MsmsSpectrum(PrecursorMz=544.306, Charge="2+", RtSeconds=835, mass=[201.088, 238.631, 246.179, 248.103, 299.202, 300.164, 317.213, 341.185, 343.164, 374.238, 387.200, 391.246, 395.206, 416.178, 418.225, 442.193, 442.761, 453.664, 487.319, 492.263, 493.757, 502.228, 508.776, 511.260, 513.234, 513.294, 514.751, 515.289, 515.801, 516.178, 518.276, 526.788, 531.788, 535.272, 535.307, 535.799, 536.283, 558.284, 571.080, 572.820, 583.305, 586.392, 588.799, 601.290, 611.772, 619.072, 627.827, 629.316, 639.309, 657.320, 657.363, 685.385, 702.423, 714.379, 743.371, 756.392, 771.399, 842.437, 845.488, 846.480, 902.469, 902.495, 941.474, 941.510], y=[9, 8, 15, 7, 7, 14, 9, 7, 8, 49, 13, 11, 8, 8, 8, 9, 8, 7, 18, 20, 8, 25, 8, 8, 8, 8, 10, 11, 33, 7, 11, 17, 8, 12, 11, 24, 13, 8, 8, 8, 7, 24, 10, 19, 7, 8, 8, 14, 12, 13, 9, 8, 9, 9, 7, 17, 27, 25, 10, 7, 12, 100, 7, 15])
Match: GKGGSDVLGAVK [very high]
Modified residues: none
Molecular formula: C46H82N14O16
Share of listed intensity explained: 50%
Bonds covered: 11 of 11
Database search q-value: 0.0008
Organism: Cicer arietinum
Observed mass: 1086.597 Da
Peaks accounted for:
- y2+, 246.18
- y3+, 317.21
- y4+, 374.24
- y5+, 487.32
- y6+, 586.39
- y9+, 845.49
- y10+, 902.50
- y11++, 515.80
- b4+, 300.16
- b5+, 387.20
- b6+, 502.23
- b7+, 601.29
- b8+, 714.38
- b9+, 771.40
- b10+, 842.44
- b11+, 941.51
- prec-H2O++, 535.31
- prec-NH3++, 535.80

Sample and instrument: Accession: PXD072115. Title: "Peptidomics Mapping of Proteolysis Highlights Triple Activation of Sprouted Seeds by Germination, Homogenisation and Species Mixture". Endogenous peptides loaded on EvoTips; EvoSep One 30 samples-per-day method on a C18 Endurance column (15 cm), 44 min gradient; timsTOF Pro positive mode with TIMS and PASEF data-dependent acquisition, m/z 100-1700. These spectra were measured on timsTOF Pro.